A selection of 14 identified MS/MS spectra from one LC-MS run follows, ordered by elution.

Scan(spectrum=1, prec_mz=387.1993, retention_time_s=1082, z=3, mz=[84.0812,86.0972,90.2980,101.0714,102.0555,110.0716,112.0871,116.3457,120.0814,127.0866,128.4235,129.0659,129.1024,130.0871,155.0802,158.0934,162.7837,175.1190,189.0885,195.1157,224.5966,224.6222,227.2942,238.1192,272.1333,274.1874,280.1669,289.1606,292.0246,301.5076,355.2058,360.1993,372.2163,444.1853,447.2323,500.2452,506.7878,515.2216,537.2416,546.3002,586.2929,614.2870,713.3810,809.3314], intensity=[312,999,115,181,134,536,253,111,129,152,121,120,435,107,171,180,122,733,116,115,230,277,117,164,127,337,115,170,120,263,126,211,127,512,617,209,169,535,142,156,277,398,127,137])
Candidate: RDGDAVVSAGGR - 0.99
PTMs: none; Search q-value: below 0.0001; Source protein: Phosphoribosylamine--glycine ligase (purD, A0ABY6IAW5); Protein positions: 362-373
Matched peaks: y1 = 175.1190, y5 = 447.2323, b5 = 515.2216, b4 = 444.1853, b6 = 614.2870, a6 = 586.2929, immonium R-NH3 = 112.0871, y4 = 360.1993, y1-NH3 = 158.0934, y3 = 289.1606, y6 = 546.3002, b2 = 272.1333

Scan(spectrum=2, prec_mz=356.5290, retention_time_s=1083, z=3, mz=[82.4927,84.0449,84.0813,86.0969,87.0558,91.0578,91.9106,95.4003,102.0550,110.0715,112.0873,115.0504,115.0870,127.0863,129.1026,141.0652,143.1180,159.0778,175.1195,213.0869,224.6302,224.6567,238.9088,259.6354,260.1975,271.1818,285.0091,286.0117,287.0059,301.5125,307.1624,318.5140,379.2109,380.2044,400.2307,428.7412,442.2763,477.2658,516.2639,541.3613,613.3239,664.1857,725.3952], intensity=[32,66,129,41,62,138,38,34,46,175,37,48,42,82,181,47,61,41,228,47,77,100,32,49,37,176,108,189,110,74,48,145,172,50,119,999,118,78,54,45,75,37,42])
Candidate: GGPGGSGRPGLR - 0.90
PTMs: none; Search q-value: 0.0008
Matched peaks: y9 2+ = 428.7412, y1 = 175.1195, y10 3+ = 318.5140, y8 2+ = 400.2307, y4 = 442.2763, y10 2+ = 477.2658, a2 = 87.0558, b2 = 115.0504, immonium L/I = 86.0969, immonium R-NH3 = 112.0873

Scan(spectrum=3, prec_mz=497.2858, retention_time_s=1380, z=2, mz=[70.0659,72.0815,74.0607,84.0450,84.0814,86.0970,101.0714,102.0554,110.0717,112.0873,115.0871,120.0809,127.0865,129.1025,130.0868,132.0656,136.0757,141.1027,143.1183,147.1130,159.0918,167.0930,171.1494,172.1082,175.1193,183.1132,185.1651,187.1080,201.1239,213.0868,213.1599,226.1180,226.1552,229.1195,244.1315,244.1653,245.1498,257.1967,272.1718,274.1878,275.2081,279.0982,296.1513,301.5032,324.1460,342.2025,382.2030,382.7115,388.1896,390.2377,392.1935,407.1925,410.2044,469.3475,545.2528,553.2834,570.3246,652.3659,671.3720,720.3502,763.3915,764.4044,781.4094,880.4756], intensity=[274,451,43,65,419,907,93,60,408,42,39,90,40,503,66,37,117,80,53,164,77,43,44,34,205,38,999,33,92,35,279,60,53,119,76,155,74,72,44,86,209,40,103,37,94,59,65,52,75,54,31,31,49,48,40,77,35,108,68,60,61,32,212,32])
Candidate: LVEVYDKK - 0.99
PTMs: none; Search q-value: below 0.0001
Matched peaks: a2 = 185.1651, immonium L/I = 86.0970, y1-H2O = 129.1025, immonium V = 72.0815, immonium K-NH3 = 84.0814, b2 = 213.1599, y6 = 781.4094, y2 = 275.2081, y1 = 147.1130, internal VE = 229.1195, immonium Y = 136.0757, y5 = 652.3659, internal VE-CO = 201.1239, internal DK = 244.1315, y2-H2O = 257.1967, y1-NH3 = 130.0868, immonium E-H2O = 84.0450, y6-H2O 2+ = 382.2030, y6-H2O = 763.3915, immonium E = 102.0554, b3 = 342.2025, y3 = 390.2377, internal YD = 279.0982, y7 = 880.4756, internal YDK = 407.1925

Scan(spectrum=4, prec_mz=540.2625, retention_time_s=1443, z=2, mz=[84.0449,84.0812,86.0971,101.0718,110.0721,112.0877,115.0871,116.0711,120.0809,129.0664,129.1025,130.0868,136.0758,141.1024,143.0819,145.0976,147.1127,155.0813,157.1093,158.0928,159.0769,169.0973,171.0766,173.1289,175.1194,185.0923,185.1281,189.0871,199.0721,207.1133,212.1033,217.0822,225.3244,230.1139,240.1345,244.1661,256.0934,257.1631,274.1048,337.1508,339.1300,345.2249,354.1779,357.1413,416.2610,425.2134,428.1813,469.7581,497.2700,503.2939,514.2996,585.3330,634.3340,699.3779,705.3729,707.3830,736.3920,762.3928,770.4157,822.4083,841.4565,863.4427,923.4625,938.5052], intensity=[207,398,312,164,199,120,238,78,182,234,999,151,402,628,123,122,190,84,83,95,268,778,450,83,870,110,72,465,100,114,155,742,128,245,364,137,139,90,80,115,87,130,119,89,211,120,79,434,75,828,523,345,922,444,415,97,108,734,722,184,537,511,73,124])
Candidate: TDTGAMSAAVR - 0.99
PTMs: none; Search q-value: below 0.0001
Matched peaks: y6 = 634.3340, y1 = 175.1194, y5 = 503.2939, b2 = 217.0822, y8 = 762.3928, y9 = 863.4427, a2 = 189.0871, y7 = 705.3729, internal TGA = 230.1139, y4 = 416.2610, internal TGA-H2O = 212.1033, internal DTG-H2O = 256.0934, y3 = 345.2249, immonium R-NH3 = 112.0877, b2-H2O = 199.0721, y1-NH3 = 158.0928, y2-NH3 = 257.1631, b4-H2O = 357.1413, y1-H2O = 157.1093, internal DTG = 274.1048, b5-H2O = 428.1813

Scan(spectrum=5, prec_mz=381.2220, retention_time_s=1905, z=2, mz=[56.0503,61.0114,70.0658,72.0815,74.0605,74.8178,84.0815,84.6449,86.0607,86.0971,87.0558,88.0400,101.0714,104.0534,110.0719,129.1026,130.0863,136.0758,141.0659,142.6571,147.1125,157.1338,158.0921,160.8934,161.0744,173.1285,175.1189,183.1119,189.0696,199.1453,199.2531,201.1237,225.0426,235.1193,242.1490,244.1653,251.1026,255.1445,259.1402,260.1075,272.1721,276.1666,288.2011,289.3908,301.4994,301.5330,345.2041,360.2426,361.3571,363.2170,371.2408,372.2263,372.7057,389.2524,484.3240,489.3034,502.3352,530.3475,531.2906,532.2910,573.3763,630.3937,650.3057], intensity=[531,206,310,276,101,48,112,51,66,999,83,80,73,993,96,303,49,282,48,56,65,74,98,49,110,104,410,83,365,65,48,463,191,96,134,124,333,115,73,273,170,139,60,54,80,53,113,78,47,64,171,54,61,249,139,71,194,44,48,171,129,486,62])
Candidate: MGALLTR - 0.99
PTMs: none; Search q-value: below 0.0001; Source protein: Purine nucleoside phosphorylase (OGH68_23010, A0ABY6IAL3); Protein positions: 265-271
Matched peaks: immonium L/I = 86.0971, immonium M = 104.0534, y6 = 630.3937, y1 = 175.1189, b2 = 189.0696, b3 = 260.1075, y3 = 389.2524, y4 = 502.3352, y3-H2O = 371.2408, y2 = 276.1666, y4-H2O = 484.3240, internal GAL = 242.1490, y5 = 573.3763, a2 = 161.0744, immonium T = 74.0605, y1-NH3 = 158.0921, y2-NH3 = 259.1402, precursor-NH3 2+ = 372.7057, y3-NH3 = 372.2263

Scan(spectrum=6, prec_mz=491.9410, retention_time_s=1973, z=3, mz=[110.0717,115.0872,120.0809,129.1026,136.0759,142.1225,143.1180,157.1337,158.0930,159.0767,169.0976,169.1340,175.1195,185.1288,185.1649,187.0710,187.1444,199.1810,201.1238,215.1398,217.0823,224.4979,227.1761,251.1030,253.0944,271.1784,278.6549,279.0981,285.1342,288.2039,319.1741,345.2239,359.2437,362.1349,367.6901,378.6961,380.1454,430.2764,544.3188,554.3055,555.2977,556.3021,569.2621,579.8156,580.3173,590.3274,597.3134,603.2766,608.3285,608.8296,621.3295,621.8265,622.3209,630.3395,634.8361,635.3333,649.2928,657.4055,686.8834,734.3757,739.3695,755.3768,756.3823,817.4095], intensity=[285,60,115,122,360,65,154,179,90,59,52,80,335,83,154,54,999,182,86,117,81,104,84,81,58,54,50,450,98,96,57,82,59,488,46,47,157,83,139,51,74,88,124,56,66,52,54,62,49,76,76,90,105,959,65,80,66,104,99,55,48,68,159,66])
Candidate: TLTSREEINAALR - 0.99
PTMs: none; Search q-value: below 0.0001; Source protein: SPFH/Band 7/PHB domain protein (OGH68_07795, A0ABY6I319); Protein positions: 131-143
Matched peaks: a2 = 187.1444, y11 2+ = 630.3395, y1 = 175.1195, y5 = 544.3188, b2 = 215.1398, y6 = 657.4055, y12 2+ = 686.8834, y2 = 288.2039, y1-NH3 = 158.0930, y11-NH3 2+ = 621.8265, y4 = 430.2764, y11-H2O 2+ = 621.3295, y10 2+ isotope = 580.3173, b7 = 817.4095, y3 = 359.2437, y10 2+ = 579.8156, y2-NH3 = 271.1784

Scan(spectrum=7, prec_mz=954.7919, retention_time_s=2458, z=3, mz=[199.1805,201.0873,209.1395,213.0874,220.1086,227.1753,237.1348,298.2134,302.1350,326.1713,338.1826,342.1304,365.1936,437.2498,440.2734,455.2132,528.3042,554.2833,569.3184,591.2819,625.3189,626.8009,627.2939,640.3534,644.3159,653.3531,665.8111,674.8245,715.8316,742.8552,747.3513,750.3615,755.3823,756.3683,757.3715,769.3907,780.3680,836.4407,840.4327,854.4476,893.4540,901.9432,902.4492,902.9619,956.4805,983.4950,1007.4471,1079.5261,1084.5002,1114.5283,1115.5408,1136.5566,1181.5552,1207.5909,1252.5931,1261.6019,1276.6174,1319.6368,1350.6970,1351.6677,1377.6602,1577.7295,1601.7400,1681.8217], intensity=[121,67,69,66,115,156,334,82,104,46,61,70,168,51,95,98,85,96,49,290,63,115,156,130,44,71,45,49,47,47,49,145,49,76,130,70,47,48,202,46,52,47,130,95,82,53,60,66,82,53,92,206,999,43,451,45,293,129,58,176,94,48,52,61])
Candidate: VHQFDKVEMFSYVAPEDAEAEHKR - 0.99
PTMs: none; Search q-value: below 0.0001
Matched peaks: y10 = 1181.5552, y11 = 1252.5931, b2 = 237.1348, y10 2+ = 591.2819, y7 = 840.4327, y12 = 1351.6677, b3 = 365.1936, b5 = 627.2939, y5 = 640.3534, y11 2+ = 626.8009, y3 = 440.2734, y9 = 1084.5002, y6 = 769.3907, internal PED = 342.1304, a2 = 209.1395, internal AE = 201.0873, b14 = 1681.8217, b8 = 983.4950, b9 = 1114.5283, y14 = 1601.7400, b12-H2O 2+ = 747.3513, b11 2+ = 674.8245, y4 = 569.3184, b6 = 755.3823, b7-H2O = 836.4407, b7 = 854.4476, b11-H2O 2+ = 665.8111, b10 = 1261.6019

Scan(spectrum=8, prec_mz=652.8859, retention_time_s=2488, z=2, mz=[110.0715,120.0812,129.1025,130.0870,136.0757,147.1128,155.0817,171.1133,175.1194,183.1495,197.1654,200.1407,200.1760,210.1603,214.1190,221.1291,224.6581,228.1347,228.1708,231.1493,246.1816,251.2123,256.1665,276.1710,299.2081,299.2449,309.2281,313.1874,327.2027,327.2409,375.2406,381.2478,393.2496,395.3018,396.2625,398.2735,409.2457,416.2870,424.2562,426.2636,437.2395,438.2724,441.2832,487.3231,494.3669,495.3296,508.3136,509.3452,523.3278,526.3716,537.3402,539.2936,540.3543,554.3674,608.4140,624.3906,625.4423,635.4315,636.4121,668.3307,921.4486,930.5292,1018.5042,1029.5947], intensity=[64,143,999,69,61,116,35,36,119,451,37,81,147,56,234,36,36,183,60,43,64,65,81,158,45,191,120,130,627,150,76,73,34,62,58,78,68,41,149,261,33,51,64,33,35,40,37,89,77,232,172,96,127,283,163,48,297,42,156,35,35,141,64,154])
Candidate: FKVSENLAAVVK - 0.90
PTMs: none; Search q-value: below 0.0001; Source protein: 3-hydroxyacyl-CoA dehydrogenase NAD-binding domain-containing protein (OGH68_29135, A0ABY6IHF2); Protein positions: 590-601
Matched peaks: y1-H2O = 129.1025, b2 = 276.1710, y10 = 1029.5947, y3-H2O = 327.2409, immonium F = 120.0812, y9 = 930.5292, y1 = 147.1128, y4-H2O = 398.2735, b3 = 375.2406, y1-NH3 = 130.0870, y2 = 246.1816, y2-H2O = 228.1708, y4 = 416.2870, y5 = 487.3231

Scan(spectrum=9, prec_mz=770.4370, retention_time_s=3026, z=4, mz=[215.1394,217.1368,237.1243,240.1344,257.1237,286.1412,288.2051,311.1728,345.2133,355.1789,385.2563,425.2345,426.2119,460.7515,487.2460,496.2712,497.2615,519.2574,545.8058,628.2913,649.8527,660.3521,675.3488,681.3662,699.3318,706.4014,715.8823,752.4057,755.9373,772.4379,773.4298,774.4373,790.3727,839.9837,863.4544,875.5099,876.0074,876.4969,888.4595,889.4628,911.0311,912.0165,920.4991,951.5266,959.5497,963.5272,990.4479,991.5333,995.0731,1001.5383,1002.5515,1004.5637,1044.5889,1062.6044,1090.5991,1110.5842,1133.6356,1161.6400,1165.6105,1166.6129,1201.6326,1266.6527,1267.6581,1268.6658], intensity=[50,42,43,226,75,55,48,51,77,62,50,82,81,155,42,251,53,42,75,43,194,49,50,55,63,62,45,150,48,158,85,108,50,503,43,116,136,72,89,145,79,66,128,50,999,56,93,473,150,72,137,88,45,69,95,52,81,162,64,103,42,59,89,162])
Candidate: AVQRPEAPAAVAPAAPAVATVTAQAERVPLR - 0.90
PTMs: none; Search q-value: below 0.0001
Matched peaks: y19 2+ = 959.5497, y16 2+ = 839.9837, b10 = 991.5333, b10 2+ = 496.2712, internal APA = 240.1344, b12 = 1161.6400, b9 2+ = 460.7515, b7 = 752.4057, y20 2+ = 995.0731, y17 2+ isotope = 876.0074, b9 = 920.4991, y17 2+ = 875.5099, b11 = 1090.5991, b8 2+ = 425.2345, y18 2+ = 911.0311, b11 2+ = 545.8058, a11 = 1062.6044, y13 2+ = 706.4014, b6 = 681.3662, internal APAA = 311.1728, y3 = 385.2563, y8-NH3 = 951.5266, y2 = 288.2051, y14 2+ = 755.9373, y21 2+ = 1044.5889

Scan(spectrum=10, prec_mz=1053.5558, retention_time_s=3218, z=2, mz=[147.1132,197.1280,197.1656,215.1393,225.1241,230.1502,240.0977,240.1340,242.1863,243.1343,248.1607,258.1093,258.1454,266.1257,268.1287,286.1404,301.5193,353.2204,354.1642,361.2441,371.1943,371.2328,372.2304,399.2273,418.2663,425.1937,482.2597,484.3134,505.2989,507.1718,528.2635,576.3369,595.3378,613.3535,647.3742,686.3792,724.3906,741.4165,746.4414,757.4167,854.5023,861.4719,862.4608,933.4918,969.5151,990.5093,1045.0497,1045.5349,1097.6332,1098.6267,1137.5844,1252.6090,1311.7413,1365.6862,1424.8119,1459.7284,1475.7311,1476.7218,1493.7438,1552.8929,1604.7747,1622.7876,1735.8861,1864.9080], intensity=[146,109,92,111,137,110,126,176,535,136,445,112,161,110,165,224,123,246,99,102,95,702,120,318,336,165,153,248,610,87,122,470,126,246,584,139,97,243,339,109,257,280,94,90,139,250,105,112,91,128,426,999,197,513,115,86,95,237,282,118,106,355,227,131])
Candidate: LKELEQIDFEDVAASGLTK - 0.99
PTMs: none; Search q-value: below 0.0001; Source protein: Small ribosomal subunit protein uS2 (rpsB, A0ABY6ICF2); Protein positions: 114-132
Matched peaks: y12 = 1252.6090, b3 = 371.2328, y5 = 505.2989, y7 = 647.3742, b2 = 242.1863, y13 = 1365.6862, y6 = 576.3369, y2 = 248.1607, y11 = 1137.5844, y15 = 1622.7876, y8 = 746.4414, y4 = 418.2663, y14 = 1493.7438, y9 = 861.4719, b7 = 854.5023, y10 = 990.5093, b4 = 484.3134, b5 = 613.3535, b3-H2O = 353.2204, b6 = 741.4165, y14-NH3 = 1476.7218, y16 = 1735.8861, internal DVA = 286.1404, internal KE-H2O = 240.1340, internal KE = 258.1454, y1 = 147.1132, b8 = 969.5151, internal EL-H2O = 225.1241, internal EL = 243.1343, y17 = 1864.9080, b5-H2O = 595.3378, internal EQ-H2O = 240.0977, internal EQ = 258.1093, internal LT = 215.1393, y2-H2O = 230.1502, internal LT-H2O = 197.1280, y15-H2O = 1604.7747, precursor-NH3 2+ = 1045.0497, y3 = 361.2441, b6-NH3 = 724.3906, internal LEQ = 371.1943, y14-H2O = 1475.7311, internal DFED = 507.1718, b12 = 1459.7284
Apparently also in the isolation window: TWHQQLNVNLIAPAELTR, 2+, precursor 1052.57. Ions: b3 = 425.1937, y6 = 686.3792, y7 = 757.4167, y10 = 1097.6332

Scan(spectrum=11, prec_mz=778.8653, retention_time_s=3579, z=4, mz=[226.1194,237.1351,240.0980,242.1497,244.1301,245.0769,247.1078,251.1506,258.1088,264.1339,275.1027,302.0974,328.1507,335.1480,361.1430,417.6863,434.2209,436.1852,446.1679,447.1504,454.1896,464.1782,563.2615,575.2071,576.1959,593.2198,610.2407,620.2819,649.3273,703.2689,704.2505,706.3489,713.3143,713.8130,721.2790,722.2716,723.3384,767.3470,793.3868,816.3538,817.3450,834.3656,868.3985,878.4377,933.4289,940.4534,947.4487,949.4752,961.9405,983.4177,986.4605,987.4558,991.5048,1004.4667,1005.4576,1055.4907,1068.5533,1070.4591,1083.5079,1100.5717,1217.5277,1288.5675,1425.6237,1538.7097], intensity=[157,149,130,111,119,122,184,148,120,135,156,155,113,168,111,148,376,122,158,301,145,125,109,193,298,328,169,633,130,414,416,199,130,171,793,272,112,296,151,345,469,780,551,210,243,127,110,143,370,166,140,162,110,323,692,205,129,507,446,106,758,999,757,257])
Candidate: QYGDEQIIGVSGPTELHAFSDTFGEVC[+57.0215]R - 0.99
PTMs: carbamidomethylation on C27; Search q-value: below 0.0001
Matched peaks: y11 = 1288.5675, b6 = 721.2790, b7 = 834.3656, y10 = 1217.5277, y12 = 1425.6237, y18 2+ = 1005.4576, y5 = 620.2819, y7 = 868.3985, y9 = 1070.4591, b7-NH3 = 817.3450, y20 2+ = 1083.5079, b6-NH3 = 704.2505, b6-H2O = 703.2689, y3 = 434.2209, y17 2+ = 961.9405, b7-H2O = 816.3538, b5 = 593.2198, b9 = 1004.4667, b4-NH3 = 447.1504, b5-NH3 = 576.1959, y6 = 767.3470, y13 = 1538.7097, y16 2+ = 933.4289, b5-H2O = 575.2071, y12 2+ isotope = 713.8130, y2 = 335.1480, y8 = 983.4177, b9-H2O isotope = 987.4558, b4-H2O = 446.1679, internal GVS-H2O = 226.1194, b2-NH3 = 275.1027, internal GDE = 302.0974, internal LH = 251.1506, b9-H2O = 986.4605, a2 = 264.1339, y12 2+ = 713.3143, internal EQ-H2O = 240.0980, internal PTELHA = 649.3273, b4 = 464.1782, internal DE = 245.0769, a4 = 436.1852, internal EQ = 258.1088, internal GVS = 244.1301, internal PTE = 328.1507, internal QI = 242.1497, b8 = 947.4487, y4 = 563.2615

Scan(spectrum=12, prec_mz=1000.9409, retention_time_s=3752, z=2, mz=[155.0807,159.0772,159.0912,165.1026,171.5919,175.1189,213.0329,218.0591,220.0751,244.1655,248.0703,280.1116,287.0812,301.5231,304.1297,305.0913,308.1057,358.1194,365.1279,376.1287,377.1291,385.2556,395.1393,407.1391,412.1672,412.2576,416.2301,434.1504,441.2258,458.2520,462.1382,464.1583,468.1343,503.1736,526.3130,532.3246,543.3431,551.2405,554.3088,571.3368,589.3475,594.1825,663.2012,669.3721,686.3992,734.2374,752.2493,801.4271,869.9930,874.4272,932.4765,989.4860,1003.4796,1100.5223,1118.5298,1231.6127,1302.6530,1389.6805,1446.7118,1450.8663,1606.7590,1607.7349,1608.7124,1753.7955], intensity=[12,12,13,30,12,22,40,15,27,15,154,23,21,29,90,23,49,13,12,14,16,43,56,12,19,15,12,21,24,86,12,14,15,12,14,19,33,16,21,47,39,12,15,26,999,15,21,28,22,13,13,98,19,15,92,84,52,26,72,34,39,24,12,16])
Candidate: SC[+57.0215]FC[+57.0215]GSALEGMDPGFRLP - 0.99
PTMs: carbamidomethylation on C2 and carbamidomethylation on C4; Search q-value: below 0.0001
Matched peaks: y6 = 686.3992, b2 = 248.0703, y9 = 989.4860, y10 = 1118.5298, internal PGFR = 458.2520, y11 = 1231.6127, y14 = 1446.7118, b3 = 395.1393, y12 = 1302.6530, internal C[+57.0215]F = 308.1057, internal PGFRL = 571.3368, y3 = 385.2556, y5 = 589.3475, y7 = 801.4271, a2 = 220.0751, y13 = 1389.6805, y6-NH3 = 669.3721, internal C[+57.0215]GS = 305.0913, internal C[+57.0215]F-CO = 280.1116, b7-H2O = 752.2493, internal C[+57.0215]GS-H2O = 287.0812, y4 = 532.3246, y16 = 1753.7955, b3-H2O = 377.1291, internal C[+57.0215]G = 218.0591, internal C[+57.0215]FC[+57.0215] = 468.1343, y10-H2O = 1100.5223, internal C[+57.0215]GSA = 376.1287, y8 = 932.4765, b5-H2O = 594.1825, internal FC[+57.0215]G = 365.1279, internal SA = 159.0772, internal PG = 155.0807

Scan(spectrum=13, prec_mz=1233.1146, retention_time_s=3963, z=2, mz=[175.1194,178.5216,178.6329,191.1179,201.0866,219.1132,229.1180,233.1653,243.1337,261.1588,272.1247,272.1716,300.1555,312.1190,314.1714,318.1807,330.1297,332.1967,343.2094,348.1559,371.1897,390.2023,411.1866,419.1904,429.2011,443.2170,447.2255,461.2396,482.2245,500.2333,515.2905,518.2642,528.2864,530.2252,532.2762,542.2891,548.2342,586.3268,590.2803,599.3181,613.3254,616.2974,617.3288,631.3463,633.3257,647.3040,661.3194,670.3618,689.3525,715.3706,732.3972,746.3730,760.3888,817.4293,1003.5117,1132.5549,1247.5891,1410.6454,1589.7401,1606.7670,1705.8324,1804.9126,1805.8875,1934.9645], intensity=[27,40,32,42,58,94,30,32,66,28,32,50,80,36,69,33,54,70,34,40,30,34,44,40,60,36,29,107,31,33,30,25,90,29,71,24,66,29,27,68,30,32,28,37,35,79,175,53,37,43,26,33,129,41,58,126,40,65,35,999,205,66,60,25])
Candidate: AFIEAEVVPVYDEWFAAGQAPR - 0.99
PTMs: none; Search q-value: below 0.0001; Source protein: Acyl-CoA dehydrogenase family protein (OGH68_12605, A0ABY6I8C4); Protein positions: 19-40
Matched peaks: y14 = 1606.7670, y15 = 1705.8324, b6 = 661.3194, b7 = 760.3888, y10 = 1132.5549, b4 = 461.2396, b2 = 219.1132, y5 = 528.2864, internal AEV = 300.1555, b5 = 532.2762, b3 = 332.1967, internal IEA = 314.1714, internal IE = 243.1337, y16 = 1804.9126, y12 = 1410.6454, internal EAEV = 429.2011, internal EA = 201.0866, y9 = 1003.5117, internal EAE = 330.1297, y7 = 670.3618, y2 = 272.1716, a2 = 191.1179, y8 = 817.4293, y11 = 1247.5891, internal IEAE = 443.2170, internal EAE-H2O = 312.1190, y14-NH3 = 1589.7401, a6 = 633.3257, y3 = 343.2094, internal FIE = 390.2023, internal FI-CO = 233.1653, internal EV = 229.1180, internal FI = 261.1588, y1 = 175.1194, a7 = 732.3972

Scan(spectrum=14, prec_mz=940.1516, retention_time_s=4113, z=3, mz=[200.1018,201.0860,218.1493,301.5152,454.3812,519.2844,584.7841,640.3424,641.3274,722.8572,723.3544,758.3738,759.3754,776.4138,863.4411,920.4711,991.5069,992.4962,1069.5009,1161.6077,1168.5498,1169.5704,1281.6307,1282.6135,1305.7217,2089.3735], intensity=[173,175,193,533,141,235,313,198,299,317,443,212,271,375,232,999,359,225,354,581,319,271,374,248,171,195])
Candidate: AAAQGQLDAGADVIYAAAGLAGSGSIEATAK - 0.90
PTMs: none; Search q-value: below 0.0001; Source protein: BMP family ABC transporter substrate-binding protein (OGH68_22815, A0ABY6IAH3); Protein positions: 220-250
Matched peaks: y10 = 920.4711, y13 = 1161.6077, y8 = 776.4138, b14 = 1281.6307, y11 = 991.5069, b12 = 1069.5009, b13 = 1168.5498, y8-NH3 = 759.3754, y5 = 519.2844, y9 = 863.4411, b7 = 640.3424, y2 = 218.1493, internal EA = 201.0860, internal AQ = 200.1018

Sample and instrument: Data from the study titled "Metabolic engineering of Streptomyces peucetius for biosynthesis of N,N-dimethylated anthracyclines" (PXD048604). Source organism: Streptomyces peucetius subsp. caesius. The protein sample was treated with trypsin for digestion. Instrument: Q Exactive HF (fragmentation by HCD).